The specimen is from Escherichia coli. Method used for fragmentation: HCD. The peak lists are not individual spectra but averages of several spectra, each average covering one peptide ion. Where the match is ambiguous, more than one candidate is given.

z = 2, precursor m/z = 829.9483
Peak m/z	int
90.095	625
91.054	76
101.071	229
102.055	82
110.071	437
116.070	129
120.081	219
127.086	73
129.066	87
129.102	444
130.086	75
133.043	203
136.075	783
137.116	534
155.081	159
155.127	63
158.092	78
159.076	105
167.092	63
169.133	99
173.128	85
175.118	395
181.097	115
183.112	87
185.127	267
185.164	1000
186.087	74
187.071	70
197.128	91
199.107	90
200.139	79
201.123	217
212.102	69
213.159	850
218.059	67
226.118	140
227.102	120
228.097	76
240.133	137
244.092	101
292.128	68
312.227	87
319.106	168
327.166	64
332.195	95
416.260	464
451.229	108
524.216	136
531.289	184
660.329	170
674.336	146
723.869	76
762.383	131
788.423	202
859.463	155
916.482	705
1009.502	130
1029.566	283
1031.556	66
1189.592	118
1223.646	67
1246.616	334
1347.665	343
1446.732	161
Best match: VIVTGC(cam)LGAKEDQIR
Assignment confidence: almost certain
Could also be: none close
Mods: carbamidomethylation on C6; Intensity explained: 55%; Protein: Ribosomal protein uS12 methylthiotransferase RimO (rimO, P0AEI4)
Fragment matches: {"185.16": "a2+", "213.16": "b2+", "916.48": "y8+", "416.26": "y3+", "175.12": "y1+", "1347.67": "y12+", "1246.62": "y11+", "1029.57": "y9+", "101.07": "imm. Q", "201.12": "int VT", "133.04": "imm. C(cam)", "788.42": "y6+", "531.29": "y4+", "660.33": "y5+", "319.11": "int TGC(cam)", "1446.73": "y13+", "859.46": "y7+", "674.34": "y12++", "1189.59": "y10+", "159.08": "int TG", "244.09": "int DQ", "183.11": "int VT-H2O", "312.23": "b3+", "129.07": "int GA", "173.13": "int VT-CO", "102.06": "imm. E", "200.14": "int AK", "158.09": "y1-NH3+", "723.87": "y13++", "218.06": "int GC(cam)"}